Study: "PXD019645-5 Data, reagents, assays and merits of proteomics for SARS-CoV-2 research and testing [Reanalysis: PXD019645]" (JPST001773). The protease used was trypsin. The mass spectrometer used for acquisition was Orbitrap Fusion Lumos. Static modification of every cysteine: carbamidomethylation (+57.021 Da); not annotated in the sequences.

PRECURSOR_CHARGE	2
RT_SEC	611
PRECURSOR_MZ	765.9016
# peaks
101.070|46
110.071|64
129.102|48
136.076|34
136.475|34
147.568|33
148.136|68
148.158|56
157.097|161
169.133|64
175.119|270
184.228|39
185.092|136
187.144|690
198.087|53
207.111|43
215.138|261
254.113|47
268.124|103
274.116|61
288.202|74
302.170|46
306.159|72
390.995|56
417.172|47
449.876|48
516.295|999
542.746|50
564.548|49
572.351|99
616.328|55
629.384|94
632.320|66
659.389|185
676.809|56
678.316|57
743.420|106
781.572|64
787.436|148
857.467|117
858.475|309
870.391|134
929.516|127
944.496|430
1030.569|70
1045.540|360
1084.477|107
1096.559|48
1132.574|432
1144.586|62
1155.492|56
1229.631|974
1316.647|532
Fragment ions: internal SP-CO 157.097 | y1 175.119 | internal SP 185.092 | a2 187.144 | b2 215.138 | b3 302.170 | y2 306.159 | internal TSNN 417.172 | y4 516.295 | y5 629.384 | y6 743.420 | y7 857.467 | y8 944.496 | y9 1045.540 | y10 1132.574 | y11 1229.631 | y12 1316.647
Possible peptides: {"TISPSTSNNIPLMR": "99%"}
Modified residues: none
Error: +1.0 ppm
Matched intensity: 68%
Backbone bonds with an ion: 11 of 13
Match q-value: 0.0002
Neutral mass: 1529.789 Da
Order not shown by the fragments: T1-I2, P11-L12